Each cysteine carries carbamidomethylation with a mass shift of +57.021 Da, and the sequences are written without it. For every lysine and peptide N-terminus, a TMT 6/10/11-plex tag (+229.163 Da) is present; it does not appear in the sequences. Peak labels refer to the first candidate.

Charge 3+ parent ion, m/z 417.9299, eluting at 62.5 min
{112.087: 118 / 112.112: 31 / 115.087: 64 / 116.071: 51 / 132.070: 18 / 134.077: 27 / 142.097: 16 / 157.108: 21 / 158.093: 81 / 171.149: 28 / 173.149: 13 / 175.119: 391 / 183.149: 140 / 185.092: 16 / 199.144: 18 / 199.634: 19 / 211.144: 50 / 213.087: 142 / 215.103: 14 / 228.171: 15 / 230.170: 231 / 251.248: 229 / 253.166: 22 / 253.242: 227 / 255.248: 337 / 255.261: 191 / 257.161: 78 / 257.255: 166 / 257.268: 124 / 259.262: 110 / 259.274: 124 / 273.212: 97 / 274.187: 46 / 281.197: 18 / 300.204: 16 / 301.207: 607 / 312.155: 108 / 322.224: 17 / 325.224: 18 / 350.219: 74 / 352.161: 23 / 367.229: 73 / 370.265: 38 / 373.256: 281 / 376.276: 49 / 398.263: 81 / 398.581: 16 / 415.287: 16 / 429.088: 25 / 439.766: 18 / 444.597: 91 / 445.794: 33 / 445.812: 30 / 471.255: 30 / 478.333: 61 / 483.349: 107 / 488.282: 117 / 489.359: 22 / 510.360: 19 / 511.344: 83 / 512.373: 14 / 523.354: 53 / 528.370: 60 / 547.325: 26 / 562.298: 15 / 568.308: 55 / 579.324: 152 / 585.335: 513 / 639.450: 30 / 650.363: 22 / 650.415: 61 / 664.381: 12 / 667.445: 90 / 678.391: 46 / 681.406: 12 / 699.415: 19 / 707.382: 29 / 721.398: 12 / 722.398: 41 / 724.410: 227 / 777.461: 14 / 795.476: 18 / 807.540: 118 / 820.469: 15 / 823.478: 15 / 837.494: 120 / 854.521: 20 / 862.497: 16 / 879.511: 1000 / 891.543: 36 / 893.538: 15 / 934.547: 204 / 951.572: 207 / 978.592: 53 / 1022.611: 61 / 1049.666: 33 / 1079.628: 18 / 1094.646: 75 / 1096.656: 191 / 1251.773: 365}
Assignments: y1 175.119, y2 274.187, y3 373.256, y4 488.282, y5 585.335, y7 854.521, y8 951.572, b1 301.207, b2 398.263, b3 511.344, b4 667.445, b7 978.592, y1-H2O 157.108, y1-NH3 158.093, y2-NH3 257.161, y4-NH3 471.255, y5-NH3 568.308, y6-NH3 724.410, y7-NH3 837.494, y8-NH3 934.547, b4-NH3 650.415, b4-H2O^2 325.224, b6-NH3 862.497, a1 273.212, a2 370.265, a3 483.349, a4 639.450, parent 1251.773, internal VV-CO 171.149, internal PI-CO 183.149, internal PD-CO 185.092, internal VV 199.144, internal PI 211.144, internal PD 213.087, internal DV 215.103, internal PDV 312.155, internal PIRPD 579.324, internal PIRPDV 678.391, R-NH3 immonium 112.087, tag ion 230.170
Proposed peptides:
1) APIRPDVVR (firm)
Mods: only the fixed ones; Monoisotopic mass: 1250.7662 Da; Precursor mass error: +1.3 ppm; Share of listed intensity explained: 54%; Bonds covered: 8 of 8; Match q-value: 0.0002; Precursor neutral mass: 1250.768 Da; Stretches of unproven order: none

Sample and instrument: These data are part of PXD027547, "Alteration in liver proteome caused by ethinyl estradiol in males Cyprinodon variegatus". The sample was prepared from Cyprinodon variegatus. The sample: run type: fraction series; material: liver; sex: male; TMT mix: 5 ethinyl estradiol 100 ng/L pools and 5 solvent control (DMSO) pools; time: 7 days exposure. The proteins underwent trypsin digestion. The mass spectrometer was LTQ Orbitrap Elite.